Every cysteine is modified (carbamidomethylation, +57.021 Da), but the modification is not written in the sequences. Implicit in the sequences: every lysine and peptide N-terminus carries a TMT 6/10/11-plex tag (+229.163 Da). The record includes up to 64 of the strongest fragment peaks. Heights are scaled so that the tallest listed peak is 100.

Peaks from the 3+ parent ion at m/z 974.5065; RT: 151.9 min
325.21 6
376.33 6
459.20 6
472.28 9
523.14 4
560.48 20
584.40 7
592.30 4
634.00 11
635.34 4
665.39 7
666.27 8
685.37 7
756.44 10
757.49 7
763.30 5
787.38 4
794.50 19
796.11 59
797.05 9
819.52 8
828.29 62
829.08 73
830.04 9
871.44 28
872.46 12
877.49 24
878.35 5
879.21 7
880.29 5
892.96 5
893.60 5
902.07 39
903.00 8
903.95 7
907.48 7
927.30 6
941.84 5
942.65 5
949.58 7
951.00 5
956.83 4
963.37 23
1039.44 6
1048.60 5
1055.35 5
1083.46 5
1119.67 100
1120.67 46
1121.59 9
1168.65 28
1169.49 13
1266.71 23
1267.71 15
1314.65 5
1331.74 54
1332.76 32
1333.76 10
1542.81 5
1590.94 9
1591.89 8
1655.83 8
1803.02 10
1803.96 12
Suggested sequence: AAEALADPAEYPNLFPDLEAAM(+15.99)K
Estimated probability: 99%
Alternatives: n/a
Mods: oxidation on M22; Elemental formula: C126[13C]8H207N27[15N]2O41S; Calculated monoisotopic mass: 2920.4934 Da; Error: +1.5 ppm; Matched intensity: 72%; Cleavages seen: 12 of 22; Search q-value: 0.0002; Protein: Coatomer subunit beta (PAPYR_10406, A0ABQ8U621); Taxon: Paratrimastix pyriformis; Neutral mass: 2920.498 Da; Order not fixed by the main ion series: A1-L5, P8-E10, P12-N13, P16-D17, A20-M22
Fragment ions:
376.33: y1
560.48: y8++
634.00: y9++
665.39: y4
666.27: b11++
685.37: b5
756.44: b6
794.50: y5
796.11: y12++
819.52: b14-H2O++
828.29: b14++
871.44: b7
872.46: b7 M+1
877.49: y13++
892.96: b15-H2O++
902.07: b15++
907.48: y6
1083.46: y17++
1119.67: y8
1120.67: y8 M+1
1168.65: b10
1169.49: b10 M+1
1266.71: y9
1267.71: y9 M+1
1331.74: b11
1332.76: b11 M+1
1542.81: b13
1590.94: y12
1591.89: y12 M+1
1655.83: b14
1803.02: b15
1803.96: b15 M+1

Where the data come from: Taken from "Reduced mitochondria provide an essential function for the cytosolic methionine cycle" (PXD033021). The sample was prepared from Paratrimastix pyriformis. Cleaved with trypsin. Instrument and fragmentation method: Orbitrap Fusion, CID. Fragment m/z values are accurate only to about 0.5.